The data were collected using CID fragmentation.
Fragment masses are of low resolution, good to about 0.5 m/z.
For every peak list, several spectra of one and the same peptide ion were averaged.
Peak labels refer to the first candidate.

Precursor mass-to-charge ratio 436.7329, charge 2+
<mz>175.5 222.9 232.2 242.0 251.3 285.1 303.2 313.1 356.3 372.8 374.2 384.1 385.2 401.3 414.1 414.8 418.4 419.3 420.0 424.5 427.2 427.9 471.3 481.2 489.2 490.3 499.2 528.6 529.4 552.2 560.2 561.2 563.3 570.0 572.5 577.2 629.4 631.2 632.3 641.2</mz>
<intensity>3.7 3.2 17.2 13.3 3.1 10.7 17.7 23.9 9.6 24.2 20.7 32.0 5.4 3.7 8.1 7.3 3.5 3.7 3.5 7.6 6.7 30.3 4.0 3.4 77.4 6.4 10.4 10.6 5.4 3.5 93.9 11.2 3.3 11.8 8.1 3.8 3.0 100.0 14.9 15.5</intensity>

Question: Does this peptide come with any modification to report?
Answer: Nope.

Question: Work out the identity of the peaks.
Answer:
232.2 y(2) +GR
303.2 y(3) +A
374.2 y(4) +A
489.2 y(5) +D
560.2 y(6) +A
631.2 y(7) +A
372.8 y(8)++ +I
401.3 y(9)++ +G
242.0 b(3) +AGI
313.1 b(4) +A
384.1 b(5) +A
499.2 b(6) +D
641.2 b(8) +AA
481.2 b(6)-H2O
552.2 b(7)-H2O
285.1 a(4) or y(3)-H2O
427.9 precursor-H2O++
385.2 b(5) isotope
490.3 y(5) isotope
561.2 y(6) isotope
632.3 y(7) isotope

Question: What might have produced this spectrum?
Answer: AGIAADAAGR
Assignment confidence: 99%

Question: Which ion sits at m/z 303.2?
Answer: m/z: 303.2 | Ion: y(3) | Description: the last 3 residues (AGR), charge 1+